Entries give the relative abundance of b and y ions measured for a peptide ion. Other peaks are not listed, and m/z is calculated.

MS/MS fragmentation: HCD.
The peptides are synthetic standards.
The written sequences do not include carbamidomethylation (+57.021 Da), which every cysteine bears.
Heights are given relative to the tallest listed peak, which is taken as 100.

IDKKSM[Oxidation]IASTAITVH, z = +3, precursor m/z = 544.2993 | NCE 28
156.077:100 = y1
229.118:26 = b2
255.145:20 = y2
321.184:3 = y6++
356.193:23 = y3
360.191:3 = b6++
416.733:11 = b7++
452.252:40 = b8++
469.277:26 = y4
495.768:11 = b9++
540.314:29 = y5
546.292:9 = b10++
581.810:17 = b11++
637.842:9 = y12++
638.352:11 = b12++
641.362:20 = y6
688.876:9 = b13++
701.890:23 = y13++
719.376:9 = b6
728.394:60 = y7
738.411:3 = b14++
759.403:37 = y14++
799.431:14 = y8
903.497:3 = b8

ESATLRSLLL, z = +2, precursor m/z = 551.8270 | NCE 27
132.102:100 = y1
217.082:19 = b2
245.186:81 = y2
288.119:7 = b3
429.738:18 = b8++
486.280:15 = b9++
601.403:37 = y5
658.352:7 = b6
714.487:40 = y6
745.384:10 = b7
815.535:51 = y7
858.468:100 = b8
886.572:59 = y8
971.552:57 = b9
973.604:9 = y9

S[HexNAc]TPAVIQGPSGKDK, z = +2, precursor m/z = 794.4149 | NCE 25
147.113:1 = y1
262.140:2 = y2
392.166:2 = b2
598.835:100 = y12++
631.341:3 = y6
649.359:2 = y13++
688.362:14 = y7
816.421:9 = y8
929.505:17 = y9
1028.573:5 = y10
1099.611:2 = y11
1196.663:17 = y12

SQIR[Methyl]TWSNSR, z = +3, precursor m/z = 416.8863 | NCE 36
175.119:36 = y1
216.098:27 = b2
262.151:12 = y2
376.194:23 = y3
460.738:24 = y7++
463.226:63 = y4
517.281:100 = y8++
581.310:15 = y9++
649.305:28 = y5
750.353:43 = y6
786.426:2 = b6

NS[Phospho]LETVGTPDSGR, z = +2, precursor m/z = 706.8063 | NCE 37
175.119:17 = y1
232.140:5 = y2
282.049:7 = b2
319.172:55 = y3
531.252:39 = y5
632.300:11 = y6
689.321:100 = y7
788.390:34 = y8
889.437:61 = y9
1018.480:38 = y10
1131.564:6 = y11

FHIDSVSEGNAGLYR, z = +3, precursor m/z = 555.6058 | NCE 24
175.119:6 = y1
285.135:13 = b2
290.166:4 = y5++
338.182:21 = y2
347.188:4 = y6++
350.177:3 = b6++
375.698:2 = y7++
393.693:6 = b7++
398.219:6 = b3
451.266:13 = y3
458.214:3 = b8++
483.736:6 = y9++
486.725:6 = b9++
508.288:100 = y4
513.246:5 = b4
543.746:9 = b10++
579.265:26 = b11++
579.325:39 = y5
600.278:18 = b5
607.775:1 = b12++
693.368:22 = y6
699.346:33 = b6
750.389:40 = y7
786.378:16 = b7
879.432:9 = y8
915.421:8 = b8
966.464:10 = y9
972.442:12 = b9
1086.485:5 = b10
1214.544:1 = b12

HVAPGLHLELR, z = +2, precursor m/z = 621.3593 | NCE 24
175.119:4 = y1
237.135:80 = b2
288.203:9 = y2
308.172:34 = b3
417.246:2 = y3
467.777:7 = y8++
503.296:17 = y9++
530.330:2 = y4
552.830:7 = y10++
575.330:2 = b6
667.389:4 = y5
837.494:3 = y7
934.547:65 = y8
954.516:6 = b9
1005.584:100 = y9
1067.600:1 = b10
1104.652:10 = y10

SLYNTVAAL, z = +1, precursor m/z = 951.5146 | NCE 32
132.102:5 = y1
201.123:100 = b2
203.139:15 = y2
274.176:15 = y3
364.187:57 = b3
478.230:34 = b4
579.277:90 = b5
678.346:15 = b6
749.383:8 = b7

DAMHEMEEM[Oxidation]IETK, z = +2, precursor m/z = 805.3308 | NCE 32
147.113:48 = y1
187.071:19 = b2
248.160:100 = y2
377.203:30 = y3
455.171:61 = b4
490.287:11 = y4
560.691:23 = b9++
584.213:78 = b5
637.323:9 = y5
646.779:83 = y10++
712.299:20 = y11++
715.254:26 = b6
732.278:8 = b12++
747.817:7 = y12++
766.365:15 = y6
844.296:36 = b7
895.408:21 = y7
973.339:43 = b8
1026.448:46 = y8
1120.374:38 = b9
1155.491:53 = y9
1233.458:15 = b10
1292.550:19 = y10
1362.501:21 = b11